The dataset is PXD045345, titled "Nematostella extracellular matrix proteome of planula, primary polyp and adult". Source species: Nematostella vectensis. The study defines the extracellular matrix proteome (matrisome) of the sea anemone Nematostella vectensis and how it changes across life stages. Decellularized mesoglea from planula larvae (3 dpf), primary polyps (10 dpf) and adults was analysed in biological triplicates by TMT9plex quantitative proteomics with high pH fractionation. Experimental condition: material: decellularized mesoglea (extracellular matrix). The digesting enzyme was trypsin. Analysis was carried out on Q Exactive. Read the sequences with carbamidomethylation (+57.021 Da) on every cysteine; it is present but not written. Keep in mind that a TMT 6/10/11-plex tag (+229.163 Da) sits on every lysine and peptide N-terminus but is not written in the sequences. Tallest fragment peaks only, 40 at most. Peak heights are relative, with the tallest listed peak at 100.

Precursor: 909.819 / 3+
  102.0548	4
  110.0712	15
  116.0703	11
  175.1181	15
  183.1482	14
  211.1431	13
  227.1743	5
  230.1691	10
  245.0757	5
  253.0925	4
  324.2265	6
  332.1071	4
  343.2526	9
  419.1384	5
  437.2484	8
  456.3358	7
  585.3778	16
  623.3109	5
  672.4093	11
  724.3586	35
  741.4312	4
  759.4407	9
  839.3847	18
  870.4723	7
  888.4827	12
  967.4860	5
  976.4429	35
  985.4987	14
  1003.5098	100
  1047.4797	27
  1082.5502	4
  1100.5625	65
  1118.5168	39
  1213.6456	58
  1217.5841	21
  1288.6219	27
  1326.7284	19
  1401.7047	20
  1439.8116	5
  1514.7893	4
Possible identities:
1) LLESSEDPLILAVAAHDTGEYVR	0.99
Modified residues: only the fixed ones
Theoretical neutral mass: 2726.4330 Da
Bonds covered: 20 of 22
Precursor neutral mass: 2726.435 Da
Assignments:
| m/z | ion |
|---|---|
| 102.0548 | Imm-E |
| 110.0712 | Imm-H |
| 175.1181 | y1 |
| 183.1482 | internal PL-CO |
| 211.1431 | internal PL |
| 227.1743 | internal LI |
| 230.1691 | whole tag |
| 245.0757 | internal ED |
| 253.0925 | internal HD |
| 324.2265 | internal PLI |
| 332.1071 | internal SED |
| 343.2526 | b1 |
| 419.1384 | internal SSED |
| 437.2484 | y3 |
| 456.3358 | b2 |
| 585.3778 | b3 |
| 623.3109 | y5 |
| 672.4093 | b4 |
| 724.3586 | y6 |
| 741.4312 | b5-H2O |
| 759.4407 | b5 |
| 839.3847 | y7 |
| 870.4723 | b6-H2O |
| 888.4827 | b6 |
| 976.4429 | y8 |
| 985.4987 | b7-H2O |
| 1003.5098 | b7 |
| 1047.4797 | y9 |
| 1082.5502 | b8-H2O |
| 1100.5625 | b8 |
| 1118.5168 | y10 |
| 1213.6456 | b9 |
| 1217.5841 | y11 |
| 1288.6219 | y12 |
| 1326.7284 | b10 |
| 1401.7047 | y13 |
| 1439.8116 | b11 |
| 1514.7893 | y14 |